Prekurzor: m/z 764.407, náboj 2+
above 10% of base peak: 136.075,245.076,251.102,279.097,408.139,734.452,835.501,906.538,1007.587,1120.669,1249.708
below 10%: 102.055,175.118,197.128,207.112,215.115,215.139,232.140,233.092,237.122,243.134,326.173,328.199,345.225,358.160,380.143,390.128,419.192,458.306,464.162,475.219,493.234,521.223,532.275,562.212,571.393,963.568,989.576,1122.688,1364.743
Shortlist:
  YDEITATYLLLGR (firm)
Molecular formula: C70H110N16O22; Calculated monoisotopic mass: 1526.7981 Da; Share of listed intensity explained: 92%; Bond coverage: 12 of 12; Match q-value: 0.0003; Residues the ladder does not order: none
Fragment annotation:
175.12  y1
232.14  y2
345.23  y3
458.31  y4
571.39  y5
734.45  y6
835.50  y7
906.54  y8
1007.59  y9
1120.67  y10
1249.71  y11
1364.74  y12
279.10  b2
408.14  b3
521.22  b4
215.12  y2-NH3
328.20  y3-NH3
989.58  y9-H2O
390.13  b3-H2O
251.10  a2
380.14  a3
197.13  IT-H2O internal
215.14  IT internal
243.13  EI internal
245.08  DE internal
358.16  DEI internal
102.06  imm(E)
136.08  imm(Y)

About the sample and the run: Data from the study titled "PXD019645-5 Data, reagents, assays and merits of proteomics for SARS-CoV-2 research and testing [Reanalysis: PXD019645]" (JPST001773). Protein cleavage by trypsin. Data acquired on Orbitrap Fusion Lumos.